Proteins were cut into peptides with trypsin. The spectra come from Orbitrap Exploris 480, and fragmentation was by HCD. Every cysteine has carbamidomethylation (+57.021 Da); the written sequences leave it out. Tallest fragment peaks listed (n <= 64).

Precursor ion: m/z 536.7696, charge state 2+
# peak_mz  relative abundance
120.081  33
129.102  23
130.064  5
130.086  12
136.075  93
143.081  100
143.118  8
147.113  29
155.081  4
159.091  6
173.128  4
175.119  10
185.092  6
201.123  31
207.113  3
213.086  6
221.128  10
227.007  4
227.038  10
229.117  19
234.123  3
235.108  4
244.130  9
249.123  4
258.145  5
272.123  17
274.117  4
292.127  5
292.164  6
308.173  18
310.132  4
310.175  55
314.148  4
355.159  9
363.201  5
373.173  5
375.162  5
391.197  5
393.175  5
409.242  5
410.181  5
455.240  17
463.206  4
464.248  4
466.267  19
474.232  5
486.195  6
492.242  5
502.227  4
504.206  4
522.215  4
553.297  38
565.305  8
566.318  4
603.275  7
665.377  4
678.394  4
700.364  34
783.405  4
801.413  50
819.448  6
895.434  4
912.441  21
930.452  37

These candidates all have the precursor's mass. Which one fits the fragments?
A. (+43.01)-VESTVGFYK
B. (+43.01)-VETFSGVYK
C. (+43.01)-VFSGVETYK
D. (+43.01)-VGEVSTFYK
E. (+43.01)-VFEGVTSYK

Chosen: B ((+43.01)-VETFSGVYK).

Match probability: 85%
Matched peaks: 120.081 = immonium F, 129.102 = y1-H2O, 130.086 = y1-NH3, 136.075 = immonium Y, 143.081 = b1, 147.113 = y1, 207.113 = int(FS-CO), 221.128 = int(TF-CO), 235.108 = int(FS), 244.130 = a2, 249.123 = int(TF), 272.123 = b2, 274.117 = int(FSG-H2O), 292.127 = int(FSG), 292.164 = y2-H2O, 310.175 = y2, 355.159 = b3-H2O, 373.173 = b3, 391.197 = int(FSGV), 393.175 = int(TFSG), 409.242 = y3, 466.267 = y4, 502.227 = b4-H2O, 553.297 = y5, 700.364 = y6, 783.405 = y7-H2O, 801.413 = y7, 912.441 = y8-H2O, 930.452 = y8